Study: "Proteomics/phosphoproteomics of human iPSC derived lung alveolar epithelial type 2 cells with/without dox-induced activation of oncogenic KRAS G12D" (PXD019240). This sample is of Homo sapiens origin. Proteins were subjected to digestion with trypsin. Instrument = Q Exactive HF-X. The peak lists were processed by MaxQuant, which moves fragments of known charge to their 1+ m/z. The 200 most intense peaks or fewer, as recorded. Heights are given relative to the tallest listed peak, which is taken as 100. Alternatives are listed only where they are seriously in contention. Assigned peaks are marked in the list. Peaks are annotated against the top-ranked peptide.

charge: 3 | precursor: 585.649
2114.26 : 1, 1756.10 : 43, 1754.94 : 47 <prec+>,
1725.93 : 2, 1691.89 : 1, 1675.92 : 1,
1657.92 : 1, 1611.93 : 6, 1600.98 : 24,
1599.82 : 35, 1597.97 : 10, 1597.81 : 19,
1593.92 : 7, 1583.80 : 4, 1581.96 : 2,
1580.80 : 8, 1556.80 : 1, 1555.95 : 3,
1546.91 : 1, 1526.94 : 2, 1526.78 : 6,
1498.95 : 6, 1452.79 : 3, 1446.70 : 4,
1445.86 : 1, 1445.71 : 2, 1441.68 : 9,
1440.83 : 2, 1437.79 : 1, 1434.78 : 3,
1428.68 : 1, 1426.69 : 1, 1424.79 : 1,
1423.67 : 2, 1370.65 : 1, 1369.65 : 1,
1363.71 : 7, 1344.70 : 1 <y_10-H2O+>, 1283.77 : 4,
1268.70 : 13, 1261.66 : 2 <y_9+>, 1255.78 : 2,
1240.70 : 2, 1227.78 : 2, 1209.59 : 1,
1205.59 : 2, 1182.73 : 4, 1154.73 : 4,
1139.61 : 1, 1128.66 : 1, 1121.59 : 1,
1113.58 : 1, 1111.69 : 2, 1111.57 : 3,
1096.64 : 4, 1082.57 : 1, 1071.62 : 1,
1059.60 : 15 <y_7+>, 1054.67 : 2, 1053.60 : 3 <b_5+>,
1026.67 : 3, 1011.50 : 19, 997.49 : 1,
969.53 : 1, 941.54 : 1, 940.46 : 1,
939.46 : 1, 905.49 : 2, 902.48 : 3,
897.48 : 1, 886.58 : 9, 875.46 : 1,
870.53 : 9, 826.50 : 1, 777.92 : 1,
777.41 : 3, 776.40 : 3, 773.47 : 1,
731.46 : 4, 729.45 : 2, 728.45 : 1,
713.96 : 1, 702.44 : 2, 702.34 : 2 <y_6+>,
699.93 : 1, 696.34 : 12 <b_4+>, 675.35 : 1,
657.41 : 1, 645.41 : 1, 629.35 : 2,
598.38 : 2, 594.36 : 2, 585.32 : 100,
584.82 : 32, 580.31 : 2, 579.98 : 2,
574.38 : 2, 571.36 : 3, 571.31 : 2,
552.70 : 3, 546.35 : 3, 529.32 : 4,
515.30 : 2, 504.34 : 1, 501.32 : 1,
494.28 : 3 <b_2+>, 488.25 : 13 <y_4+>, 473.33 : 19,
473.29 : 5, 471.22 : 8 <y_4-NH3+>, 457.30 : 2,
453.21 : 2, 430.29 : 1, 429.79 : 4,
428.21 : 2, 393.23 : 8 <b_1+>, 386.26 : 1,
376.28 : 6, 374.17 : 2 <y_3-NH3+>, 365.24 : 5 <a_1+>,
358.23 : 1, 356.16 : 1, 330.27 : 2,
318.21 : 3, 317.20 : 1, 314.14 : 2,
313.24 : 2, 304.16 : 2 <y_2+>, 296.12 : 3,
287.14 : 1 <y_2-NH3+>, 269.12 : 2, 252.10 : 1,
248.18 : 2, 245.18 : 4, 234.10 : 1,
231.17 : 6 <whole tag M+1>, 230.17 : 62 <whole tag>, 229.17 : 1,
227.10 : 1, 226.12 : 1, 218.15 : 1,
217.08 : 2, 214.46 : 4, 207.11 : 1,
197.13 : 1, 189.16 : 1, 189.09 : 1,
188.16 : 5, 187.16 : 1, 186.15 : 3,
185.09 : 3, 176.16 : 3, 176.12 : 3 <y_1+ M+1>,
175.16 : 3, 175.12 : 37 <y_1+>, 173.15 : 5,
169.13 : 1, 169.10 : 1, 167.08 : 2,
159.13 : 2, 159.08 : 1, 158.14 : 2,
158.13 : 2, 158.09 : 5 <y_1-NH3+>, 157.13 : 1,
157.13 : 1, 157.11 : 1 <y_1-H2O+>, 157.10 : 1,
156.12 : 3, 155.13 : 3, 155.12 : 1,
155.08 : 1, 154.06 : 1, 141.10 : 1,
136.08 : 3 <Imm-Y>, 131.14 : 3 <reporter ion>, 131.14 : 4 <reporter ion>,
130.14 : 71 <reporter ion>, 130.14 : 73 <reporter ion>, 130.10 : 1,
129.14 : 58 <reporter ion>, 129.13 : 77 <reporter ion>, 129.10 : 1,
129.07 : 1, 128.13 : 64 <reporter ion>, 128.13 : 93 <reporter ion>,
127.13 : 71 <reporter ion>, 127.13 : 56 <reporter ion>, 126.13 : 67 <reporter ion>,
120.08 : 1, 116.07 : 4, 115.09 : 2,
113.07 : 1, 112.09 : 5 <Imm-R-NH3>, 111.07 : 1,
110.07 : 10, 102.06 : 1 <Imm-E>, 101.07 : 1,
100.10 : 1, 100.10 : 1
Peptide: (tmt)-YTSDK(tmt)DVPSER
Probability correct: 99%
Molecular formula: C70[13C]8H125N17[15N]2O26 | Backbone bonds with an ion: 7 of 10 | Protein: Pre-mRNA-splicing factor CWC22 homolog (CWC22, Q9HCG8) | Position in protein: 784-794 | Taxon: Homo sapiens | Measured neutral mass: 1753.925 Da | Order taken from the database: S3-D4, D6-V7, P8-S9